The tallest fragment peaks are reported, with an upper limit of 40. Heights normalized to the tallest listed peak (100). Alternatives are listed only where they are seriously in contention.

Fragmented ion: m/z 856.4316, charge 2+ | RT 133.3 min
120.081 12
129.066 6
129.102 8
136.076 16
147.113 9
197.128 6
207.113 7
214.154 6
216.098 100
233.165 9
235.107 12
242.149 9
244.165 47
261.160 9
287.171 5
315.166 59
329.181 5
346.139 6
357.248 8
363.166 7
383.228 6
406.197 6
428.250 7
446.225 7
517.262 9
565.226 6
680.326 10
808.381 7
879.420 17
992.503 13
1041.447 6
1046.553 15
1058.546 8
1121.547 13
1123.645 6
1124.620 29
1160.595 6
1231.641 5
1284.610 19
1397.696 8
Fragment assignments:
147.113 y1+ +K
244.165 y2+ +P
446.225 y4+ +SD
517.262 y5+ +A
680.326 y6+ +Y
808.381 y7+ +Q
879.420 y8+ +A
992.503 y9+ +L
1121.547 y10+ +E
1284.610 y11+ +Y
1397.696 y12+ +L
216.098 b2+ +TN
315.166 b3+ +V
428.250 b4+ +L
129.102 y1-H2O+
287.171 a3+
207.113 internal YA-CO
235.107 internal YA
363.166 internal AQY
406.197 internal LYE
136.076 immonium Y
Ranking: {"TNVLYELAQYASDPK": 0.99}
Molecular formula: C77H118N18O26
Calculated mass: 1710.8465 Da
Observed mass: 1710.849 Da

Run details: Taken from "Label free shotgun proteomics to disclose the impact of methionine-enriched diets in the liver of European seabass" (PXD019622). The sample was sourced from Dicentrarchus labrax. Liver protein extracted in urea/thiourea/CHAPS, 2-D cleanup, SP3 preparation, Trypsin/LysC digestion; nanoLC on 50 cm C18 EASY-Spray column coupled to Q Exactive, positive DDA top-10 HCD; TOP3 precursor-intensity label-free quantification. The protein sample was treated with trypsin for digestion. Instrument used: Q Exactive.